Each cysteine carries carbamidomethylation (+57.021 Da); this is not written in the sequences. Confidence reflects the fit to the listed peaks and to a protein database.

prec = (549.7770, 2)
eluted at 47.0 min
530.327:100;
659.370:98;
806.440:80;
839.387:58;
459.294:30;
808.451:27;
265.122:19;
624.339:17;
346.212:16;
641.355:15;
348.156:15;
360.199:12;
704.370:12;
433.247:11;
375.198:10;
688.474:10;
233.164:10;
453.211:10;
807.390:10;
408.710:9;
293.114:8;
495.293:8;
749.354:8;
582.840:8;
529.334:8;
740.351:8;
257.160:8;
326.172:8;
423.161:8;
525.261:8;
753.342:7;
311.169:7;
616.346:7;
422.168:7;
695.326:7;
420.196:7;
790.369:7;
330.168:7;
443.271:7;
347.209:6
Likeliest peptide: EYFEALAQK
Reliability: 99%
Formula: C51H75N11O16; Monoisotopic mass: 1097.5393 Da; Precursor mass error: +0.1 ppm; Share of listed intensity explained: 56%; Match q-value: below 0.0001
Explained peaks: 257.160 = y5-NH3++, 265.122 = a2, 293.114 = b2, 346.212 = y3, 348.156 = int. FEA, 422.168 = b3-H2O, 459.294 = y4, 530.327 = y5, 641.355 = y6-H2O, 659.370 = y6, 753.342 = b6, 806.440 = y7

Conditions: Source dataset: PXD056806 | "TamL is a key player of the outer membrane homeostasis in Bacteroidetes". The sample was sourced from Flavobacterium johnsoniae. Sample details: medium: CYE medium. Enzyme used for proteolysis: trypsin. MS/MS acquired on timsTOF Pro.